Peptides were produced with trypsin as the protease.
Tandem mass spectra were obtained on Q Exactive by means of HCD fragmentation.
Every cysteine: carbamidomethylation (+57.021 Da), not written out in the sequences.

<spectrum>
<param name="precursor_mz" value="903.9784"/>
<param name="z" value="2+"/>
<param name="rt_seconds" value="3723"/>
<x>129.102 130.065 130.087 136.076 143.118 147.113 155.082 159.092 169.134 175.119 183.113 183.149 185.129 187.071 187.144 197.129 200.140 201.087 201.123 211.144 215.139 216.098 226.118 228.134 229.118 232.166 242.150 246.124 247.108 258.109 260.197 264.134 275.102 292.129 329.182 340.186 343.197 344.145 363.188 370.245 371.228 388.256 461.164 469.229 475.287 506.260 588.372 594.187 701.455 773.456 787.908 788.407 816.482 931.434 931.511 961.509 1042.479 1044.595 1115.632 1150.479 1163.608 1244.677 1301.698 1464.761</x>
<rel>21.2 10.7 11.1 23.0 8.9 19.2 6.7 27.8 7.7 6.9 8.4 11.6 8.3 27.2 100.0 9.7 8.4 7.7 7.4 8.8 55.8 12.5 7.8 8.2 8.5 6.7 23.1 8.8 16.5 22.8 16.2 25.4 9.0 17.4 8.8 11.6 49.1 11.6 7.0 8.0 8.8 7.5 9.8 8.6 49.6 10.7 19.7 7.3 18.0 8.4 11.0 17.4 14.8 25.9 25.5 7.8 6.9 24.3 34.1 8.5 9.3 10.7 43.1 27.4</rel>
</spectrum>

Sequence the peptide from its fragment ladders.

The precursor's neutral mass is 1805.942 Da, given m/z 903.9784 and charge 2+.

y ions, from the C-terminus, starting at water plus a proton (19.018):
y1 147.113: +128.095 = K
y2 260.197: +113.084 = L/I
y3 388.256: +128.059 = Q
y4 475.287: +87.031 = S
y5 588.372: +113.085 = L/I
y6 701.455: +113.083 = L/I
y7 816.482: +115.027 = D
y8 931.511: +115.029 = D
y9 1044.595: +113.084 = L/I
y10 1115.632: +71.037 = A
y11 1244.677: +129.045 = E
y12 1301.698: +57.021 = G
y13 1464.761: +163.063 = Y
The gap from the last y ion to the whole peptide (MH+) is 342.19, which corresponds to a gap (could be R + W, in either order)

Series: b; read from: N-terminus; start: a proton (1.007):
b2 215.139: +214.132 = a gap (could be L/I + T, in either order)
b3 343.197: +128.058 = Q
b4 506.260: +163.063 = Y

Together the steps give <gap 214.132>QYGEALDDLLSQLK, with each open stretch written as its mass. Read L as L or I.

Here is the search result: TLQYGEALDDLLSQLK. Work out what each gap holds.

TL weighs 214.132, for the gap of 214.132.
Calculated mass 1805.941 Da; observed 1805.942 Da.

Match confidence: 0.99
What each peak is: 129.102 (y1-H2O), 130.087 (y1-NH3), 136.076 (Y immonium), 147.113 (y1), 183.113 (LS-H2O internal), 185.129 (AL internal), 187.071 (GE internal), 187.144 (a2), 197.129 (b2-H2O), 201.087 (EA internal), 201.123 (LS internal), 215.139 (b2), 216.098 (SQ internal), 229.118 (LD internal), 242.150 (LQ internal), 258.109 (GEA internal), 260.197 (y2), 264.134 (QY-CO internal), 292.129 (QY internal), 329.182 (LSQ internal), 343.197 (b3), 344.145 (LDD internal), 370.245 (y3-H2O), 371.228 (y3-NH3), 388.256 (y3), 475.287 (y4), 506.260 (b4), 588.372 (y5), 701.455 (y6), 787.908 (y14-H2O(2+)), 788.407 (y14-NH3(2+)), 816.482 (y7), 931.511 (y8), 1044.595 (y9), 1115.632 (y10), 1244.677 (y11), 1301.698 (y12), 1464.761 (y13)